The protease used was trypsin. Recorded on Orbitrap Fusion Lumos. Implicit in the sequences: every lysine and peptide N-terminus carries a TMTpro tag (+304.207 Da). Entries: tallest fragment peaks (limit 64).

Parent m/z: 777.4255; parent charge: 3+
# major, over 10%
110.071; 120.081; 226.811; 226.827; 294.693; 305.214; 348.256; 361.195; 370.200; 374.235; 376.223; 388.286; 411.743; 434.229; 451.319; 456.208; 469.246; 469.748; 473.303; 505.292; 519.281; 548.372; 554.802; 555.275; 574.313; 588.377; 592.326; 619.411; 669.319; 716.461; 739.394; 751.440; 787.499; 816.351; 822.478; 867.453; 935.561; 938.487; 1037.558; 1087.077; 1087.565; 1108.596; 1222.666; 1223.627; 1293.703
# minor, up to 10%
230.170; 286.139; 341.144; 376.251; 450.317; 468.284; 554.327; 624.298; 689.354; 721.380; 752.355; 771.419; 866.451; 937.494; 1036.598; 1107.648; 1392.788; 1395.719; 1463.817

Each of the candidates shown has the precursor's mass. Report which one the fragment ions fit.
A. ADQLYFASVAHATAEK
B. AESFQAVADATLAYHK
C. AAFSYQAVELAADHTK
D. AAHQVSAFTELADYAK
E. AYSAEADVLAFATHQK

Which one? B, AESFQAVADATLAYHK.

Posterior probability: 0.99
What each peak is: 110.071 (Imm-H); 120.081 (Imm-F); 286.139 (internal-VAD); 294.693 (y2^2); 305.214 (intact tag); 348.256 (a1); 376.223 (y3^2); 376.251 (b1); 411.743 (y4^2); 451.319 (y1); 468.284 (y5^2); 505.292 (b2); 554.327 (y7^2); 574.313 (b3-H2O); 588.377 (y2); 592.326 (b3); 721.380 (b4-H2O); 739.394 (b4); 751.440 (y3); 771.419 (p-H2O^3); 822.478 (y4); 867.453 (b5); 935.561 (y5); 938.487 (b6); 1037.558 (b7); 1107.648 (y7); 1108.596 (b8); 1222.666 (y8); 1223.627 (b9); 1293.703 (y9); 1392.788 (y10); 1463.817 (y11)